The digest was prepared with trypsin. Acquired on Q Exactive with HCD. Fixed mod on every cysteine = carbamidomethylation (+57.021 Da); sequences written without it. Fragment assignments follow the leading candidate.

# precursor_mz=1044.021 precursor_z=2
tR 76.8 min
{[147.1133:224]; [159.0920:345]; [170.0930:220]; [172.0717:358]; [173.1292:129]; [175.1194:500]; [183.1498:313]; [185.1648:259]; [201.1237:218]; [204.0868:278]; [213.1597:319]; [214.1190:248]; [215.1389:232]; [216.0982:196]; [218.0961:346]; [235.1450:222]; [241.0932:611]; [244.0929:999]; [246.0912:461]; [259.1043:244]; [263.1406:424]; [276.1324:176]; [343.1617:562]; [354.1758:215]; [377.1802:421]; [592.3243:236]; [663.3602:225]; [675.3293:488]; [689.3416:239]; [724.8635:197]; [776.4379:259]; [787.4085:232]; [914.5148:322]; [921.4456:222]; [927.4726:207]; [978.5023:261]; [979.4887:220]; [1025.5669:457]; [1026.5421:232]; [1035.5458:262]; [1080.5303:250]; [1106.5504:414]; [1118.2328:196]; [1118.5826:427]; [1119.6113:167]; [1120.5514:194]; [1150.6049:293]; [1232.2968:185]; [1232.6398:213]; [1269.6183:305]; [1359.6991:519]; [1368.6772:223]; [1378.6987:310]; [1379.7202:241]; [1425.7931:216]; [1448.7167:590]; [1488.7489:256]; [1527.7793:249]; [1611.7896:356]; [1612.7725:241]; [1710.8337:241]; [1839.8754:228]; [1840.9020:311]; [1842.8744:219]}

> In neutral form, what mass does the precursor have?
The neutral mass is 2086.027 Da, from (m/z − 1.00728) × 2.

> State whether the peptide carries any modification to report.
No, nothing to report.

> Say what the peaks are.
y2 +ML (263.1406) | y3 +N (377.1802) | b2 +NE (244.0929) | b3 +V (343.1617) | b7 (787.4085) | b10 +FAI (1118.5826) | b13++ +SDG (689.3416) | b14 +A (1448.7167) | b14++ (724.8635) | b15 +Y (1611.7896) | b16 +V (1710.8337) | a2 (216.0982) | internal-PPHIF (592.3243) | internal-PPHIFA (663.3602)

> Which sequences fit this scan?
NEVPPHIFAISDGAYVNML (99%)

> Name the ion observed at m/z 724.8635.
m/z 724.8635 is assigned as b14++, that is, the first 14 residues (NEVPPHIFAISDGA), charge 2+.

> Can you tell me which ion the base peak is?
It is b2 at m/z 244.0929: the first 2 residues (NE), charge 1+.

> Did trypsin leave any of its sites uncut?
Missed cleavages: none.

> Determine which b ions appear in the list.
b2, b3, b7, b10, b13, b14, b15 and b16.